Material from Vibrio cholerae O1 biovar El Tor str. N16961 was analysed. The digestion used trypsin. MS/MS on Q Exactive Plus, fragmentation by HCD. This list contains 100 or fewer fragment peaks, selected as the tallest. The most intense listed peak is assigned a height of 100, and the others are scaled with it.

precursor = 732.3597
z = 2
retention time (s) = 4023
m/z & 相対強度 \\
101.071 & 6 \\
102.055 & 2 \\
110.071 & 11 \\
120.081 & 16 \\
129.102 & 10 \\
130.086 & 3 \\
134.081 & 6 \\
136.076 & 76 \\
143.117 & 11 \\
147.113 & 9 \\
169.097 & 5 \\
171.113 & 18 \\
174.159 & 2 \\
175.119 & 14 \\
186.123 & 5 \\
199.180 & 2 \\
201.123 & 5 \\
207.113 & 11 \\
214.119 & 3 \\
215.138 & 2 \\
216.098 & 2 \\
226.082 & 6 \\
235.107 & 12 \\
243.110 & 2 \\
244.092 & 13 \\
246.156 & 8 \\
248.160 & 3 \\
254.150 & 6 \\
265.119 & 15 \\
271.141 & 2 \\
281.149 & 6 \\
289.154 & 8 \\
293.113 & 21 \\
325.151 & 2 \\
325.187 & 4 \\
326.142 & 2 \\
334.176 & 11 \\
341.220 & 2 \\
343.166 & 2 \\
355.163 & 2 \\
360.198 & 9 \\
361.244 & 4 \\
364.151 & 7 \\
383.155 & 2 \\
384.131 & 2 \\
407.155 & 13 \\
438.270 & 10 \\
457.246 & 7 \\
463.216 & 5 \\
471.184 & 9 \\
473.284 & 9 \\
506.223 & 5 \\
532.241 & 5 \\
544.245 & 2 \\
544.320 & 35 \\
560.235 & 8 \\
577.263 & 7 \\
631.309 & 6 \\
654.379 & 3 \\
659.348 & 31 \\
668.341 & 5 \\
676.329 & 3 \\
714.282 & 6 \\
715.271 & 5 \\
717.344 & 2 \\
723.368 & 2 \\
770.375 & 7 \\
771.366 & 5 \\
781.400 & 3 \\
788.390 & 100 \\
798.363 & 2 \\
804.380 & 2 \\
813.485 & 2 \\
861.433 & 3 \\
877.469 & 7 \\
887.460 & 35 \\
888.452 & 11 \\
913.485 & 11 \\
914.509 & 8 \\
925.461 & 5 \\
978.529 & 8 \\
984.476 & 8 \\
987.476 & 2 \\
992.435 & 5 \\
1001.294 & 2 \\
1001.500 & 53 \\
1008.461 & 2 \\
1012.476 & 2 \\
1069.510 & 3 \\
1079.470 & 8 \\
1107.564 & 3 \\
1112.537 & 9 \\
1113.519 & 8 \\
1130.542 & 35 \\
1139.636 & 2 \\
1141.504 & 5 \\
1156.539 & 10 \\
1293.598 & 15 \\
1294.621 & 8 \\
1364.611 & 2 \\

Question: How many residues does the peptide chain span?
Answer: 13 residues in total.

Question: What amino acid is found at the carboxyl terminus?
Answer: R, arginine.

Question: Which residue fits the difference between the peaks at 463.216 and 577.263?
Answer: The observed gap, 114.047, agrees with the residue mass of asparagine (N), 114.043.

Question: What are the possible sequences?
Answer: VAYENVEDALNAR, 99%

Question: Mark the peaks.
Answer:
ion	m/z
y1	175.119
y2	246.156
y3	360.198
y4	473.284
y5	544.320
y6	659.348
y7	788.390
y8	887.460
y9	1001.500
y10	1130.542
y11	1293.598
b2	171.113
b3	334.176
b4	463.216
b5	577.263
b6	676.329
y7-18	770.375
y7-17	771.366
y9-17	984.476
y10-18	1112.537
y10-17	1113.519
b5-17	560.235
a2	143.117
internal NV-28	186.123
internal AY-28	207.113
internal NV	214.119
internal EN-28	216.098
internal EN-18	226.082
internal AY	235.107
internal EN	244.092
internal YE-28	265.119
internal YE	293.113
internal AYE	364.151
internal YEN	407.155
internal YENV	506.223
imm. E	102.055
imm. Y	136.076